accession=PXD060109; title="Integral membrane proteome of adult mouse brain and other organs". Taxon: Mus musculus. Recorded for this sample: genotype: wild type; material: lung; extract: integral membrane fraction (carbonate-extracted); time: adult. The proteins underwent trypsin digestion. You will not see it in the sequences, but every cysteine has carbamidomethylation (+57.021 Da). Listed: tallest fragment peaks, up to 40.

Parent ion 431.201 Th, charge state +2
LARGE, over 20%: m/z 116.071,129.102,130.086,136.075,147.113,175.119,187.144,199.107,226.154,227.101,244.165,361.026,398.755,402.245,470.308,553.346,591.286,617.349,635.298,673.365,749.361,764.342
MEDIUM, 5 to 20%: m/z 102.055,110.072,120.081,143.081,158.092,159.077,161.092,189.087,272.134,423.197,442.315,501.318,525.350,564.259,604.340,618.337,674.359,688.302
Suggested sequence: PEASGSGEK
Estimated probability: 0.99
Other contenders: none found
Modified residues: none
Molecular formula: C34H56N10O16
Calculated monoisotopic mass: 860.3876 Da
Explained intensity: 33%
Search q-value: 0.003
Precursor neutral mass: 860.387 Da
Cleavage: one end was not made by the enzyme
Order taken from the database: S4-E8
Peaks accounted for: 102.055 (imm E); 129.102 (y1-18); 130.086 (y1-17); 147.113 (y1); 199.107 (a2); 227.101 (b2); 564.259 (y6); 635.298 (y7); 764.342 (y8)